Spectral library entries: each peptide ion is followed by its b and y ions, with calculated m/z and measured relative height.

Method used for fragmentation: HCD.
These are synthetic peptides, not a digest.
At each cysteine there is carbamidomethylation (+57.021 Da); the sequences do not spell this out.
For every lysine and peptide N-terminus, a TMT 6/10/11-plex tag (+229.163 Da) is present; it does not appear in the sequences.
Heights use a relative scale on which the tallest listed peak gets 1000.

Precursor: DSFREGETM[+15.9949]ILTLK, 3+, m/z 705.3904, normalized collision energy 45
345.197: 510 "b1+"
368.203: 170 "b4++"
376.276: 1000 "y1+"
432.229: 270 "b2+"
432.724: 60 "b5++"
461.235: 130 "b6++"
489.360: 480 "y2+"
525.756: 170 "b7++"
576.280: 200 "b8++"
579.298: 220 "b3+"
590.407: 430 "y3+"
649.798: 40 "b9++"
690.386: 60 "y10++"
703.492: 200 "y4+"
735.399: 20 "b4+"
816.576: 30 "y5+"
921.463: 20 "b6+"
1050.505: 40 "b7+"
1738.888: 20 "b13+"

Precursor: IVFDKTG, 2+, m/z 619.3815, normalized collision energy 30
343.254: 850 "b1+"
442.323: 460 "b2+"
531.342: 280 "b5++"
534.345: 1000 "y3+"
581.865: 270 "b6++"
589.391: 140 "b3+"
649.372: 160 "y4+"
704.418: 770 "b4+"
796.440: 390 "y5+"
895.509: 590 "y6+"

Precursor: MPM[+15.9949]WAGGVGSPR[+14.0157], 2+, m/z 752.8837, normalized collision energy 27
189.135: 70 "y1+"
286.187: 40 "y2+"
361.211: 1000 "b1+"
373.219: 20 "y3+"
430.241: 30 "y4+"
458.263: 10 "b2+"
572.782: 310 "y11++"
586.331: 10 "y6+"
605.299: 20 "b3+"
643.352: 90 "y7+"
714.389: 90 "y8+"
791.378: 40 "b4+"
862.415: 30 "b5+"
900.469: 80 "y9+"
976.458: 20 "b7+"
1075.527: 30 "b8+"
1144.557: 420 "y11+"
1219.580: 50 "b10+"

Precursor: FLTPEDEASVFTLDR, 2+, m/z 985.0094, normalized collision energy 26
175.119: 620 "y1+"
290.146: 30 "y2+"
377.239: 410 "b1+"
403.230: 20 "y3+"
490.323: 470 "b2+"
504.278: 40 "y4+"
591.370: 1000 "b3+"
651.346: 90 "y5+"
689.828: 30 "y12++"
750.414: 20 "y6+"
817.466: 70 "b5+"
837.446: 30 "y7+"
908.484: 110 "y8+"
932.493: 400 "b6+"
1037.526: 400 "y9+"
1061.535: 80 "b7+"
1132.572: 40 "b8+"
1152.553: 60 "y10+"
1219.604: 30 "b9+"
1281.596: 10 "y11+"
1318.673: 50 "b10+"
1378.649: 510 "y12+"
1465.741: 30 "b11+"
1479.696: 170 "y13+"
1592.780: 110 "y14+"
1794.900: 110 "b14+"

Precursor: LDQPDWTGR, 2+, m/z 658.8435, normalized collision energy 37
175.119: 640 "y1+"
232.140: 60 "y2+"
260.137: 20 "y4++"
333.188: 60 "y3+"
343.254: 180 "b1+"
458.281: 770 "b2+"
519.267: 1000 "y4+"
586.340: 360 "b3+"
634.294: 60 "y5+"
683.393: 30 "b4+"
731.347: 210 "y6+"
798.419: 740 "b5+"
859.406: 470 "y7+"
974.433: 140 "y8+"
984.499: 80 "b6+"
1085.547: 40 "b7+"
1142.568: 130 "b8+"

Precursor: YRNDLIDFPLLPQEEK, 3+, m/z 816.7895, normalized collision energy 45
275.171: 30 "b2++"
332.192: 30 "b3++"
376.276: 280 "y1+"
389.706: 700 "b4++"
393.234: 40 "b1+"
430.240: 30 "y5++"
446.248: 140 "b5++"
502.790: 90 "b6++"
505.318: 210 "y2+"
549.335: 40 "b2+"
560.303: 1000 "b7++"
633.838: 110 "b8++"
634.361: 290 "y3+"
663.378: 30 "b3+"
682.364: 90 "b9++"
778.405: 250 "b4+"
859.472: 330 "y5+"
891.489: 90 "b5+"
893.495: 10 "y13++"
972.556: 30 "y6+"
1004.573: 50 "b6+"
1119.600: 460 "b7+"
1266.668: 50 "b8+"
1476.805: 10 "b10+"

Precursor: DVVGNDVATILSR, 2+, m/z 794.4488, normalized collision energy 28
175.119: 300 "y1+"
262.151: 80 "y2+"
345.197: 720 "b1+"
375.235: 120 "y3+"
444.266: 590 "b2+"
488.319: 50 "y4+"
543.334: 530 "b3+"
600.355: 100 "b4+"
660.404: 120 "y6+"
714.398: 90 "b5+"
759.472: 880 "y7+"
829.425: 1000 "b6+"
874.499: 90 "y8+"
928.494: 150 "b7+"
988.542: 90 "y9+"
999.531: 130 "b8+"
1045.564: 450 "y10+"
1100.578: 80 "b9+"
1144.632: 260 "y11+"
1213.663: 70 "b10+"
1243.700: 200 "y12+"

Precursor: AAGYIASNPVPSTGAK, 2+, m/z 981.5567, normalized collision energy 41
301.207: 350 "b1+"
372.244: 260 "b2+"
376.276: 330 "y1+"
429.266: 520 "b3+"
447.313: 90 "y2+"
504.334: 190 "y3+"
592.329: 850 "b4+"
605.382: 130 "y4+"
692.414: 100 "y5+"
705.413: 420 "b5+"
776.450: 280 "b6+"
789.467: 1000 "y6+"
863.482: 150 "b7+"
888.535: 30 "y7+"
977.525: 260 "b8+"
985.588: 80 "y8+"
1074.578: 40 "b9+"
1173.646: 30 "b10+"

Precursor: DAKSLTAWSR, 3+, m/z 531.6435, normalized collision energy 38
175.119: 550 "y1+"
262.151: 70 "y2+"
345.197: 310 "b1+"
387.250: 110 "b3++"
416.234: 60 "b2+"
430.766: 190 "b4++"
448.230: 70 "y3+"
487.308: 210 "b5++"
519.267: 70 "y4+"
537.832: 600 "b6++"
573.350: 1000 "b7++"
589.348: 110 "y8++"
620.315: 160 "y5+"
624.867: 600 "y9++"
666.390: 230 "b8++"
709.906: 360 "b9++"
733.399: 70 "y6+"
820.431: 70 "y7+"

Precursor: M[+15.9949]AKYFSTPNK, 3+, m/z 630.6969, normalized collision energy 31
294.189: 160 "y3++"
344.713: 20 "y4++"
376.276: 130 "y1+"
377.206: 60 "b1+"
403.254: 80 "b3++"
448.243: 20 "b2+"
484.786: 140 "b4++"
490.319: 90 "y2+"
558.320: 260 "b5++"
587.371: 1000 "y3+"
601.836: 210 "b6++"
652.360: 470 "b7++"
688.419: 210 "y4+"
721.924: 90 "y8++"
757.443: 300 "y9++"
775.451: 300 "y5+"
922.520: 140 "y6+"
1085.583: 90 "y7+"
1202.664: 20 "b6+"
1303.712: 40 "b7+"
1514.808: 20 "b9+"

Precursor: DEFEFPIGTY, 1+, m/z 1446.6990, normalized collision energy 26
345.197: 30 "b1+"
474.240: 50 "b2+"
550.287: 70 "y5+"
621.308: 80 "b3+"
697.356: 60 "y6+"
750.351: 400 "b4+"
897.419: 1000 "b5+"
994.472: 90 "b6+"
1107.556: 300 "b7+"
1164.578: 110 "b8+"
1265.625: 140 "b9+"

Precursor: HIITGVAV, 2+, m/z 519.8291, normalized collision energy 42
118.086: 170 "y1+"
189.123: 230 "y2+"
347.726: 80 "b4++"
367.229: 1000 "b1+"
376.237: 330 "b5++"
480.313: 870 "b2+"
593.397: 240 "b3+"
694.445: 120 "b4+"
751.466: 400 "b5+"
850.535: 60 "b6+"

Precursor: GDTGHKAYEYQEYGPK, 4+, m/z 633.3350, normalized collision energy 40
237.168: 430 "y2++"
265.679: 40 "y3++"
349.177: 290 "b5++"
352.206: 620 "b6+++"
375.885: 800 "b7+++"
376.276: 880 "y1+"
402.219: 320 "b2+"
430.240: 220 "b8+++"
473.254: 640 "b9+++"
473.328: 810 "y2+"
503.266: 60 "b3+"
527.609: 140 "b10+++"
527.806: 430 "b6++"
530.350: 1000 "y3+"
560.288: 380 "b4+"
563.324: 410 "b7++"
570.295: 70 "b11+++"
611.998: 120 "y11+++"
613.309: 30 "b12+++"
644.856: 320 "b8++"
693.413: 460 "y4+"
697.347: 60 "b5+"
709.377: 820 "b9++"
710.374: 200 "y14+++"
790.909: 280 "b10++"
822.456: 180 "y5+"
854.938: 200 "b11++"
919.460: 110 "b12++"
950.514: 30 "y6+"
1113.578: 20 "y7+"

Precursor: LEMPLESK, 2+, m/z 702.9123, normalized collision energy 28
343.254: 360 "b1+"
376.276: 220 "y1+"
401.747: 30 "y5++"
463.308: 420 "y2+"
472.297: 1000 "b2+"
592.350: 190 "y3+"
603.337: 600 "b3+"
700.390: 60 "b4+"
705.434: 70 "y4+"
802.487: 1000 "y5+"
813.474: 120 "b5+"
933.528: 320 "y6+"
942.517: 220 "b6+"
1029.549: 70 "b7+"
1062.570: 300 "y7+"